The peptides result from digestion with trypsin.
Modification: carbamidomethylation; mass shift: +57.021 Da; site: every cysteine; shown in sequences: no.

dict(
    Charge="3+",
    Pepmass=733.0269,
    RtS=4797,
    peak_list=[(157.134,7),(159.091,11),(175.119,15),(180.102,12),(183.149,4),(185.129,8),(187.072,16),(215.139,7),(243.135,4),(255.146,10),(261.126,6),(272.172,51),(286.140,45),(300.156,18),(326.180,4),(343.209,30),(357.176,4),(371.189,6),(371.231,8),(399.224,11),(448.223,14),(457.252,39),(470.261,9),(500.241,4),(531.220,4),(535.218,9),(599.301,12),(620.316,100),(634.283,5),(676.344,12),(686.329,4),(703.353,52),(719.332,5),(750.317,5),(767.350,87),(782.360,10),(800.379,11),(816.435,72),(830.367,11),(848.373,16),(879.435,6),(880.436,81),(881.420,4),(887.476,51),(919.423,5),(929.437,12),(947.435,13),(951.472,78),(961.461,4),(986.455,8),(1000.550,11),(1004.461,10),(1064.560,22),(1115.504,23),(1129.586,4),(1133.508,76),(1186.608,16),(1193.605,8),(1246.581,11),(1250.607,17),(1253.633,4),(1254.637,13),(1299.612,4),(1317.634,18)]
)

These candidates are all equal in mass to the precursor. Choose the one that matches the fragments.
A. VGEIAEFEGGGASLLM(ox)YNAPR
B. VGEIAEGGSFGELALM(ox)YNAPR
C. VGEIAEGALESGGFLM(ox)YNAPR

B, i.e. VGEIAEGGSFGELALM(ox)YNAPR.

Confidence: 99%
Peak annotations:
- 620.316: y5
- 767.350: y6
- 880.436: y7
- 951.472: y8
- 1133.508: b12
- 816.435: y7-CH4SO
- 703.353: y6-CH4SO
- 887.476: y8-CH4SO
- 272.172: y2
- 286.140: b3
- 457.252: y4
- 343.209: y3
- 1115.504: b12-H2O
- 1064.560: y9
- 1317.634: b14
- 300.156: internal GEI
- 187.072: internal GE
- 175.119: y1
- 929.437: b10-H2O
- 599.301: b6
- 800.379: b9
- 399.224: b4
- 1004.461: b11
- 255.146: y2-NH3
- 470.261: b5
- 185.129: internal IA
- 1193.605: y10
- 986.455: b11-H2O
- 371.231: a4
- 215.139: internal EI-CO
- 157.134: internal IA-CO
- 261.126: internal LM(ox)
- 750.317: y6-NH3
- 243.135: internal EI
- 326.180: y3-NH3
- 1299.612: b14-H2O